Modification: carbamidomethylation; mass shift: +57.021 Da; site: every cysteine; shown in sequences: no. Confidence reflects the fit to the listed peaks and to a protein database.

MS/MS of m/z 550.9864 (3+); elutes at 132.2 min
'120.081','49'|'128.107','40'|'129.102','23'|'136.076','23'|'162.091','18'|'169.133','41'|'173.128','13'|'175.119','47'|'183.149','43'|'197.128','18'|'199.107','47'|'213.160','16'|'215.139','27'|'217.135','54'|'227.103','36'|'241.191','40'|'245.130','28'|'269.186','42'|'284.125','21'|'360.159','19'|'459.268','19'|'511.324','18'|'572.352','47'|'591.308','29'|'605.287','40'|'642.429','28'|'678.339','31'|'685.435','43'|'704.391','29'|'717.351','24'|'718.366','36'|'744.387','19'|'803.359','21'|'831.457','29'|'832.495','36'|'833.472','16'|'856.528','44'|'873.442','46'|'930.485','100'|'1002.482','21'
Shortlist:
  [Acetyl]-LKVQPIPELSELSR [35%]
Labelled peaks: y1 = 175.119, y5 = 591.308, y6 = 704.391, y8 = 930.485, b4 = 511.324, a1 = 128.107

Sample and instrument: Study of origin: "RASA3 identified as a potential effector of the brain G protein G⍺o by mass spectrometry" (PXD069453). The sample is from Mus musculus. Digestion was done with trypsin. Recorded on Q Exactive Plus.